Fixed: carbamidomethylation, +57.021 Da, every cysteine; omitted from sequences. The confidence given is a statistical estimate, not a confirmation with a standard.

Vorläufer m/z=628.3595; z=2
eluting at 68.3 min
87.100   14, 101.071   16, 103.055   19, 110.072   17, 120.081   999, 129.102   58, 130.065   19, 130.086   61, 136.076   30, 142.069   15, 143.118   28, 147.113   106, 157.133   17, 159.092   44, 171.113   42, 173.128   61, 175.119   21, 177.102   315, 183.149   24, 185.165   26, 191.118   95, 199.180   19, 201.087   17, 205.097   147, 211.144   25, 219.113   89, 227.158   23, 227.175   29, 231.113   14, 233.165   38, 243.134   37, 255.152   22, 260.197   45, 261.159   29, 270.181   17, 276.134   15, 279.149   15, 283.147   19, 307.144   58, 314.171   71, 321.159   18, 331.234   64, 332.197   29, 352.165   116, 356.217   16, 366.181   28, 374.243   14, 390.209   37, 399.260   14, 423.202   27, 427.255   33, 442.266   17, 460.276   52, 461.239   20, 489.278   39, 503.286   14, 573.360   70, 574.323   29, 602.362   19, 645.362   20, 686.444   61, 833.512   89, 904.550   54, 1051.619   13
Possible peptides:
1. GFFAFILEAIK, 99%
Mods: none
Monoisotopic mass: 1254.7012 Da
Measured neutral mass: 1254.704 Da
Matched peaks: 120.08 [imm(F)], 129.10 [y1-18], 130.09 [y1-17], 147.11 [y1], 177.10 [a2], 191.12 [int. FA-28], 199.18 [int. IL-28], 201.09 [int. EA], 205.10 [b2], 219.11 [int. FA], 227.18 [int. IL], 233.17 [int. FI-28], 243.13 [int. LE], 260.20 [y2], 261.16 [int. FI], 314.17 [int. LEA], 331.23 [y3], 332.20 [int. AFI], 352.17 [b3], 356.22 [int. ILE], 366.18 [int. FFA], 374.24 [int. FIL], 423.20 [b4], 427.26 [int. ILEA], 442.27 [y4-18], 460.28 [y4], 503.29 [int. FILE], 573.36 [y5], 686.44 [y6], 833.51 [y7], 904.55 [y8], 1051.62 [y9]

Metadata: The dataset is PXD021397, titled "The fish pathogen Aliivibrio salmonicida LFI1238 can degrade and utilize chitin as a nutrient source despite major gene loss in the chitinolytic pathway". Origin (species): Aliivibrio salmonicida LFI1238. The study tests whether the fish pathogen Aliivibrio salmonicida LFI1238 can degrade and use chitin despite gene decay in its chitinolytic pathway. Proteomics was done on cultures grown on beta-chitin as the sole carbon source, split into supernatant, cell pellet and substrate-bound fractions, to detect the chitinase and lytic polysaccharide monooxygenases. Sample conditions: strain: LFI1238; medium: minimal medium with 1% beta-chitin as sole carbon source; time: mid-exponential phase. Enzyme used for proteolysis: trypsin. Note that the data were acquired on Q Exactive with HCD fragmentation.